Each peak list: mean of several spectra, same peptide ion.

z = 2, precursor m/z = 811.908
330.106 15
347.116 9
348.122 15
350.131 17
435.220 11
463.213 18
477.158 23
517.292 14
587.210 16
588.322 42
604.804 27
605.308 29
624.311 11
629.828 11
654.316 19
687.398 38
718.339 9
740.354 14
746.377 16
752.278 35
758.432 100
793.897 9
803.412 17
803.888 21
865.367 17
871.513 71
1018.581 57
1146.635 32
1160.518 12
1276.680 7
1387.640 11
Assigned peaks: 517.29 = y5+, 588.32 = y6+, 687.40 = y7+, 758.43 = y8+, 871.51 = y9+, 1018.58 = y10+, 1146.64 = y11+, 746.38 = y14++, 348.12 = b3+, 477.16 = b4+, 752.28 = b6+, 865.37 = b7+, 629.83 = y12-NH3++, 330.11 = b3-H2O+, 587.21 = b5-H2O+, 1387.64 = b13-H2O+
Potential peptides:
  MSEEQFLAVAVEAAK	99%
Molecular formula: C71H115N17O24S
Explained intensity: 69%
Stretches of unproven order: S2-E3, V11-K15

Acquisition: Sample from Zea mays. Peptide fragmentation: CID.